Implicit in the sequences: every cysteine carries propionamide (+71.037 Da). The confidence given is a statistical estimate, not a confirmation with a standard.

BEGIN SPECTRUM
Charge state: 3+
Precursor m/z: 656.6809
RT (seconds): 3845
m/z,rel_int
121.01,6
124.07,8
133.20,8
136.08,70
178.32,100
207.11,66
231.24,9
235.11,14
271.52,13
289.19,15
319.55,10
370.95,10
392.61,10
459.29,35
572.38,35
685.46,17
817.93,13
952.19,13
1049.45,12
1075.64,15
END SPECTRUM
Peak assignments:
y3	289.19
y5	459.29
y6	572.38
y7	685.46
y10	1075.64
b2	235.11
a2	207.11
imm Y	136.08
Interpretation: AYTYEHQYNLLLGLAAK (0.90)
Modified residues: none; Theoretical neutral mass: 1967.0153 Da; Matched intensity: 56%; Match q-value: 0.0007; Neutral mass: 1967.021 Da; Residues whose order the peaks leave open: A1-Y2, T3-Q7, Y8-L10, G13-L14, A15-K17

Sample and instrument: Sample details: organism: Arabidopsis thaliana; material: recombinant DMC1 protein purified from Escherichia coli; treatment: in vitro ubiquitination assay. Proteolysis was carried out with trypsin. Measured on Orbitrap Fusion Lumos.